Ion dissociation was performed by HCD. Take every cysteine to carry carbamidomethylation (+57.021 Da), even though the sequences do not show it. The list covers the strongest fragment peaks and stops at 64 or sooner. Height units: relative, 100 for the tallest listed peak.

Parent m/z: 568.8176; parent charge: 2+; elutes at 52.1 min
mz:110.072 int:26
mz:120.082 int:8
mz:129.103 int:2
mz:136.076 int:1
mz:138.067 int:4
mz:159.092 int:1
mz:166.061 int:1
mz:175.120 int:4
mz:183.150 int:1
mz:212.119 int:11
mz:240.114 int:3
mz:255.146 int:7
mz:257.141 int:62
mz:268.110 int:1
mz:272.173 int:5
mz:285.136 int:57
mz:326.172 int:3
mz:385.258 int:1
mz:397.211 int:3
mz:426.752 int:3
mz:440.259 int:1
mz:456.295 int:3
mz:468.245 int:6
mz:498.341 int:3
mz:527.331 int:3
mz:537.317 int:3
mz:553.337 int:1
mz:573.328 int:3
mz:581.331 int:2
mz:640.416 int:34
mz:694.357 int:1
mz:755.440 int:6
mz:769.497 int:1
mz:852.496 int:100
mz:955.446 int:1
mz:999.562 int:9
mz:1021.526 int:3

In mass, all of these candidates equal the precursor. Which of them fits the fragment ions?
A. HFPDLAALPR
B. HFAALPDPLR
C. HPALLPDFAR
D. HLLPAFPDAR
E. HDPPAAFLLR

Answer: A, HFPDLAALPR.

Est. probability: 99%
Assigned peaks: y1 = 175.120 | y2 = 272.173 | y3 = 385.258 | y4 = 456.295 | y5 = 527.331 | y6 = 640.416 | y7 = 755.440 | y8 = 852.496 | y8^2 = 426.752 | y9 = 999.562 | b2 = 285.136 | y2-NH3 = 255.146 | a2 = 257.141 | internal PDL = 326.172 | internal PDLA = 397.211 | internal PDLAA = 468.245 | internal PDLAAL = 581.331 | Imm-H = 110.072 | Imm-F = 120.082